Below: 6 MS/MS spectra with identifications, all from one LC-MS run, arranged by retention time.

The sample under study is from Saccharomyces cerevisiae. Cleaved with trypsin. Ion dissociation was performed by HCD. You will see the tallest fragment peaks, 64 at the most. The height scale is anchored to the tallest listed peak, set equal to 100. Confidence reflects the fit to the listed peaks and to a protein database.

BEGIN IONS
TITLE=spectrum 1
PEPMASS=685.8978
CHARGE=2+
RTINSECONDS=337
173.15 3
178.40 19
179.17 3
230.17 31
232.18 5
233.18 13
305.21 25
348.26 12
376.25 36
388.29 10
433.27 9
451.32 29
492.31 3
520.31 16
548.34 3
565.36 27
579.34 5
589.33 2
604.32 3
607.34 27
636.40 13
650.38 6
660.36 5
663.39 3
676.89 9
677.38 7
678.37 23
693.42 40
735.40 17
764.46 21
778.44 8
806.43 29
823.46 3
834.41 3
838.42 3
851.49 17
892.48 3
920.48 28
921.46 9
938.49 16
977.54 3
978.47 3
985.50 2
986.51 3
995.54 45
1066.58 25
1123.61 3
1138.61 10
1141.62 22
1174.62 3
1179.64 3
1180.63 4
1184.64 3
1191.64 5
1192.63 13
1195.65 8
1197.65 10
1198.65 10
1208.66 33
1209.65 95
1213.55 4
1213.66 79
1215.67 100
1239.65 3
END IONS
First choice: [TMTpro]-AGSSAGANK[TMTpro] (prob. 0.99)
Calculated mass: 1369.7811 Da
Fragment ions: {"305.21": "tag ion", "348.26": "a1", "376.25": "b1", "433.27": "b2", "451.32": "y1", "492.31": "a3", "520.31": "b3", "548.34": "y2-NH3", "565.36": "y2", "579.34": "a4", "589.33": "b4-H2O", "607.34": "b4", "636.40": "y3", "650.38": "a5", "660.36": "b5-H2O", "676.89": "precursor-H2O++", "677.38": "precursor-NH3++", "678.37": "b5", "693.42": "y4", "735.40": "b6", "764.46": "y5", "778.44": "a7", "806.43": "b7", "851.49": "y6", "892.48": "a8", "920.48": "b8", "977.54": "y8-H2O", "995.54": "y8"}

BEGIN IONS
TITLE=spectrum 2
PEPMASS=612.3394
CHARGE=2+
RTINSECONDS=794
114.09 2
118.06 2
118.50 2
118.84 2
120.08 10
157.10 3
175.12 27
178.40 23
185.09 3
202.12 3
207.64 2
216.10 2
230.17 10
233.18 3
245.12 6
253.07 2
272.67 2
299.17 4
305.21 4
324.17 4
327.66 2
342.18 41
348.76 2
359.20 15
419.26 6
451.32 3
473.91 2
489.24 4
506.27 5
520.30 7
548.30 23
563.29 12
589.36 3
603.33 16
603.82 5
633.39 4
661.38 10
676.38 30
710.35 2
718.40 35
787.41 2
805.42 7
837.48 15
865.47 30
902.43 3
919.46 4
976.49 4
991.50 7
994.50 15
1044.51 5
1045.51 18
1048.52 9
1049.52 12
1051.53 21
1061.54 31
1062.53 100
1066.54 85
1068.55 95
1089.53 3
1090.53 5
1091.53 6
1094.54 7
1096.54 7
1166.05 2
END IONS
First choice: [TMTpro]-NEIGFPSR (prob. 0.99)
Calculated mass: 1222.6631 Da
Fragment ions: {"120.08": "imm(F)", "175.12": "y1", "245.12": "y2-NH3", "305.21": "tag ion", "342.18": "y3-NH3", "359.20": "y3", "419.26": "b1", "489.24": "y4-NH3", "506.27": "y4", "520.30": "a2", "548.30": "b2", "563.29": "y5", "603.33": "precursor-H2O++", "603.82": "precursor-NH3++", "633.39": "a3", "661.38": "b3", "676.38": "y6", "718.40": "b4", "787.41": "y7-H2O", "805.42": "y7", "837.48": "a5", "865.47": "b5"}

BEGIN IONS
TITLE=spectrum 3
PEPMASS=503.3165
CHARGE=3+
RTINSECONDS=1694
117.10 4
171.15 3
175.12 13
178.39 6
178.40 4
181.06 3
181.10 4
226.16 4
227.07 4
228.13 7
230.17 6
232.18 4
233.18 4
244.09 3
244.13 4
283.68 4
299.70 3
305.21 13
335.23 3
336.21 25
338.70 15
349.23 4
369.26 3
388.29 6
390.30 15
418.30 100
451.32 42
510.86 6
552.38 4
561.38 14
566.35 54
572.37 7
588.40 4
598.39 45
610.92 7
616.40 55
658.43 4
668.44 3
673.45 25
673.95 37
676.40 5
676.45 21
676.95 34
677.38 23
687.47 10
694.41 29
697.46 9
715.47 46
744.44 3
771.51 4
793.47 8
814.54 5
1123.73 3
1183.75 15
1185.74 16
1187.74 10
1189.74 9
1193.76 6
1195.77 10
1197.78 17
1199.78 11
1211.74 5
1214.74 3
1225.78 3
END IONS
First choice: [TMTpro]-IPTVVQDK[TMTpro] (prob. 0.99)
Calculated mass: 1506.9267 Da
Fragment ions: {"226.16": "y1++", "228.13": "internal VQ", "244.09": "internal QD", "283.68": "y2++", "305.21": "tag ion", "338.70": "y3-H2O++", "390.30": "a1", "418.30": "b1", "451.32": "y1", "566.35": "y2", "588.40": "a3", "598.39": "b3-H2O", "616.40": "b3", "676.40": "y3-H2O", "677.38": "y3-NH3", "687.47": "a4", "694.41": "y3", "697.46": "b4-H2O", "715.47": "b4", "793.47": "y4", "814.54": "b5"}

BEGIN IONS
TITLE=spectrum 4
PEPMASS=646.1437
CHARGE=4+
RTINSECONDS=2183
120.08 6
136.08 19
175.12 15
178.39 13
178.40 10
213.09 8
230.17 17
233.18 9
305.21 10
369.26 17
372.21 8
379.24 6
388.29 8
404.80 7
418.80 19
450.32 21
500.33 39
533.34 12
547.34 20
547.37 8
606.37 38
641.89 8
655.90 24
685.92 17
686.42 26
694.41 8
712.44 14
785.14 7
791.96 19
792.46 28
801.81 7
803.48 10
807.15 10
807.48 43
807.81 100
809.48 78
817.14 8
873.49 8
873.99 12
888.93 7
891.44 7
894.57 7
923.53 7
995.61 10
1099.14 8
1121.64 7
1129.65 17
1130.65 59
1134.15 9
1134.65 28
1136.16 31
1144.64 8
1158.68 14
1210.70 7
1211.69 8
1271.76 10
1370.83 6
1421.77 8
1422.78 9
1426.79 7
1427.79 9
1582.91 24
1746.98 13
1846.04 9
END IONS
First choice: [TMTpro]-K[TMTpro]VYPDVLYTSK[TMTpro]LSR (prob. 0.99)
Calculated mass: 2580.5461 Da
Fragment ions: {"136.08": "imm(Y)", "175.12": "y1", "305.21": "tag ion", "369.26": "b1++", "418.80": "b2++", "500.33": "b3++", "606.37": "b5++", "655.90": "b6++", "685.92": "y9++", "686.42": "y9++ isotope", "712.44": "b7++", "791.96": "y11++", "792.46": "y11++ isotope", "873.49": "y12++", "873.99": "y12++ isotope", "894.57": "y5", "995.61": "y6", "1158.68": "y7", "1271.76": "y8", "1370.83": "y9", "1582.91": "y11"}

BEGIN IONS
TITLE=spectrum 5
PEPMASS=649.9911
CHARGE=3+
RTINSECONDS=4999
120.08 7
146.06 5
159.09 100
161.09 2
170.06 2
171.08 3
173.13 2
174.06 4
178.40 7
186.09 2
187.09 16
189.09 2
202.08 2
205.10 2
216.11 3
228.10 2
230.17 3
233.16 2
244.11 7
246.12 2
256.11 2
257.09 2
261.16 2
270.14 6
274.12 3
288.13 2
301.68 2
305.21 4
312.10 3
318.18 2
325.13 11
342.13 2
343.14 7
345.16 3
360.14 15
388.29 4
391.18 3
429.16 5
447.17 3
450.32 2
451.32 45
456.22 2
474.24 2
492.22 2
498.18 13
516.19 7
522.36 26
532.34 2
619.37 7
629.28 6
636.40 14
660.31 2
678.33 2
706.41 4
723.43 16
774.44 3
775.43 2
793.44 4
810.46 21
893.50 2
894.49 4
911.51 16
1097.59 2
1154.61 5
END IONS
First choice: [Acetyl]-MWSSLFGWTSSNAK[TMTpro] (prob. 0.99)
Calculated mass: 1946.9521 Da
Fragment ions: {"120.08": "imm(F)", "146.06": "a1", "159.09": "imm(W)", "161.09": "internal TS-CO", "171.08": "internal TS-H2O", "174.06": "b1", "186.09": "internal NA", "189.09": "internal TS", "202.08": "internal SN", "205.10": "internal FG", "216.11": "internal GW-CO", "233.16": "internal LF-CO", "244.11": "internal GW", "246.12": "internal WS-CO", "256.11": "internal WS-H2O", "261.16": "internal LF", "274.12": "internal WS", "288.13": "internal WT", "305.21": "tag ion", "318.18": "internal LFG", "342.13": "b2-H2O", "345.16": "internal GWT", "360.14": "b2", "391.18": "internal FGW", "429.16": "b3-H2O", "447.17": "b3", "451.32": "y1", "474.24": "internal WSSL", "492.22": "internal FGWT", "516.19": "b4-H2O", "522.36": "y2", "619.37": "y3-NH3", "629.28": "b5-H2O", "636.40": "y3", "706.41": "y4-NH3", "723.43": "y4", "793.44": "y5-NH3", "810.46": "y5", "893.50": "y6-H2O", "894.49": "y6-NH3", "911.51": "y6", "1097.59": "y7", "1154.61": "y8"}

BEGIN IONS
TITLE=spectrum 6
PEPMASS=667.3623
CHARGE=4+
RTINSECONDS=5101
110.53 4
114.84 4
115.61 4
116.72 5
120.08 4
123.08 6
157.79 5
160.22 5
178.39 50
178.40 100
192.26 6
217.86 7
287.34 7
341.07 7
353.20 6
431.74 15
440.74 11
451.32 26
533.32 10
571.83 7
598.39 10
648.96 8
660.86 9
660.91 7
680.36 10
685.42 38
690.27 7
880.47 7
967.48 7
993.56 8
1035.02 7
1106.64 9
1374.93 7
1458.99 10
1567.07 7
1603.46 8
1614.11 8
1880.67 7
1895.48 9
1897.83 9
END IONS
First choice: [TMTpro]-DLM[Oxidation]VTIISAM[Oxidation]GEEAAISFK[TMTpro] (prob. 0.90)
Calculated mass: 2665.4204 Da
Fragment ions: {"120.08": "imm(F)", "451.32": "y1", "533.32": "b2", "598.39": "y2", "680.36": "b3", "685.42": "y3", "880.47": "b5", "993.56": "b6", "1106.64": "b7"}